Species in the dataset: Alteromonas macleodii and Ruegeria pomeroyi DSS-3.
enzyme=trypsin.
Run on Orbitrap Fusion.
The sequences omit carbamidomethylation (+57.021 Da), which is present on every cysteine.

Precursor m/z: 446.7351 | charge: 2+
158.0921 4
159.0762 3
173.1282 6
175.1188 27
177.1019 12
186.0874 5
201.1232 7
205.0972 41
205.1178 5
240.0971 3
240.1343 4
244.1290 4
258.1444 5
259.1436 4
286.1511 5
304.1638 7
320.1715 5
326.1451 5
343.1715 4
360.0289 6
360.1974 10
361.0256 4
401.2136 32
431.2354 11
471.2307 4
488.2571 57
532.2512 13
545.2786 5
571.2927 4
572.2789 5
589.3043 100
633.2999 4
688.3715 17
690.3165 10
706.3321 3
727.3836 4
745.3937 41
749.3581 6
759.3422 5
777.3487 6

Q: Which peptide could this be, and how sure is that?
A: {"FGVTGAGQR": "99%"}

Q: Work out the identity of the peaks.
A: 158.0921 -> y_1-NH3 | 159.0762 -> internal TG | 173.1282 -> internal VT-CO | 175.1188 -> y_1 | 177.1019 -> a_2 | 186.0874 -> internal GQ | 201.1232 -> internal VT | 205.0972 -> b_2 | 240.1343 -> internal GVT-H2O | 258.1444 -> internal GVT | 286.1511 -> b_3-H2O | 304.1638 -> b_3 | 343.1715 -> y_3-NH3 | 360.1974 -> y_3 | 431.2354 -> y_4 | 471.2307 -> y_5-NH3 | 488.2571 -> y_5 | 571.2927 -> y_6-H2O | 572.2789 -> b_7-H2O | 589.3043 -> y_6 | 688.3715 -> y_7 | 727.3836 -> y_8-H2O | 745.3937 -> y_8

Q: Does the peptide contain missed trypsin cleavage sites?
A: No, none.

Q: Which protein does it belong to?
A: Serine protease, subtilase family (SPOA0205, Q5LL24, Ruegeria pomeroyi), residues 153 to 161.

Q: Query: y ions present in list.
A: y1, y3, y4, y5, y6, y7 and y8.